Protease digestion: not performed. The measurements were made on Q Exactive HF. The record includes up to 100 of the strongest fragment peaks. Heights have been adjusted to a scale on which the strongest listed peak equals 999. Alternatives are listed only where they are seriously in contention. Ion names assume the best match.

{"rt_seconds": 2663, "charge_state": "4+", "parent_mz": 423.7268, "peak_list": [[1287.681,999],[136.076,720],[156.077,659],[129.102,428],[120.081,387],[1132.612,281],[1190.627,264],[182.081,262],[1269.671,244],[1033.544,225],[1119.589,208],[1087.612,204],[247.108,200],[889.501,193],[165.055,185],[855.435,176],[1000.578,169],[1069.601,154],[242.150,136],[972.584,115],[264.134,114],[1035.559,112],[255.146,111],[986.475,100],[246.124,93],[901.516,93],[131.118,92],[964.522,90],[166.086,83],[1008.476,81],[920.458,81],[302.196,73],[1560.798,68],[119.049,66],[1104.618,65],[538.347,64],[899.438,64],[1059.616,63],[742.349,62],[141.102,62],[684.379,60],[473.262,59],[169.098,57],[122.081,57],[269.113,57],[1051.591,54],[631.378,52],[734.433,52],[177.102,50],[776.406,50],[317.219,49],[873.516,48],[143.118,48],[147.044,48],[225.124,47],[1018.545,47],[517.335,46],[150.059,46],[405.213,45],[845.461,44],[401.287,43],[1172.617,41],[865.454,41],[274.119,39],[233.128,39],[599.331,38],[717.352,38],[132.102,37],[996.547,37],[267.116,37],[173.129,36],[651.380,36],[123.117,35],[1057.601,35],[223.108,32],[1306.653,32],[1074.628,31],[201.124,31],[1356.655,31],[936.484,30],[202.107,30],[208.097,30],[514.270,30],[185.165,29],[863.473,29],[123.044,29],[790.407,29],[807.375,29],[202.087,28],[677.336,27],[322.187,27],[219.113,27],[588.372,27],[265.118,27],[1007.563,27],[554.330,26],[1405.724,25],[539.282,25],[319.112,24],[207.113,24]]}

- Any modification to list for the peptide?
  None.

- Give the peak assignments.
  Imm-Y = 136.076, y1 = 156.077, b2-NH3 = 225.124, b2 = 242.150, y2 = 255.146, b3 = 405.213, y6-H2O = 734.433, y7 = 889.501, y8 = 1018.545, y9 = 1119.589, y10-H2O = 1172.617, y10 = 1190.627, y11-H2O = 1269.671, y11 = 1287.681, b11-H2O = 1306.653, y13-H2O = 1560.798

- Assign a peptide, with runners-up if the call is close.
  IQYPATEHRDLLVH (confidence 99%)